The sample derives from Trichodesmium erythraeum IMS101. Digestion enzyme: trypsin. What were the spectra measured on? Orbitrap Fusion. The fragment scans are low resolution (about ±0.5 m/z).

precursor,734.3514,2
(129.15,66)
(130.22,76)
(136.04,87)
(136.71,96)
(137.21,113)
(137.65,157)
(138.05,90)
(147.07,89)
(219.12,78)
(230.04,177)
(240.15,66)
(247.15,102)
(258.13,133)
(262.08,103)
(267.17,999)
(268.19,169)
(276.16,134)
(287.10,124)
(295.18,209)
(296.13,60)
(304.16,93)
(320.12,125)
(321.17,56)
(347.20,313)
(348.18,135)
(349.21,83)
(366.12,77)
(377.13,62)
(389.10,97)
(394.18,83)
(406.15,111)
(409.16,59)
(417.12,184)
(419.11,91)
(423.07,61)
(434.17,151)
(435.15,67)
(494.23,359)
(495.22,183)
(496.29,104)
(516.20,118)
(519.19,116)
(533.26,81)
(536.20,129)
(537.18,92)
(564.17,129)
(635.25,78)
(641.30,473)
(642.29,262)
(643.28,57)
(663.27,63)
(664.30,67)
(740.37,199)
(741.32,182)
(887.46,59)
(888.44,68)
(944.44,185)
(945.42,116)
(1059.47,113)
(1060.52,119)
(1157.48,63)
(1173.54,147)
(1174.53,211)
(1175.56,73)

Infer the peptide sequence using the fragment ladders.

The neutral mass calculated from the precursor m/z 734.3514 and charge 2+ is 1466.688 Da.

Beginning at water plus a proton (19.018), read the y ions from the C-terminus:
y1 147.07: +128.05 = K/Q
y2 276.16: +129.09 = E
y3 347.20: +71.04 = A
y4 494.23: +147.03 = F
y5 641.30: +147.07 = F
y6 740.37: +99.07 = V
y7 887.46: +147.09 = F
y8 944.44: +56.98 = G
y9 1059.47: +115.03 = D
y10 1173.54: +114.07 = N
Delta (MH+ - last y): 294.16 = a gap that fits F + F, or F + M(+15.99), or M + Y, or M(+15.99) + M(+15.99) (order open)

The b ions, taken from the N-terminus, build up from a proton (1.007):
b2 295.18: +294.17 = a gap that fits F + F, or F + M(+15.99), or M + Y, or M(+15.99) + M(+15.99) (order open)
b3 409.16: +113.98 = N

These steps get as far as [294.17 Da]NDGFVFFAE(K/Q), leaving the gaps open.

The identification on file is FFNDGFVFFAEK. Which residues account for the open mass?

294.17 Da is FF, whose residues add up to 294.137.
Its calculated mass is 1466.687 Da, and the precursor gives 1466.688.

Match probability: 99%
Annotation: 129.15: y1-H2O, 130.22: y1-NH3, 147.07: y1, 258.13: y2-H2O, 267.17: a2, 276.16: y2, 295.18: b2, 347.20: y3, 409.16: b3, 494.23: y4, 564.17: b5-NH3, 641.30: y5, 642.29: y5 iso1, 740.37: y6, 887.46: y7, 944.44: y8, 945.42: y8 iso1, 1059.47: y9, 1173.54: y10, 1174.53: b10-H2O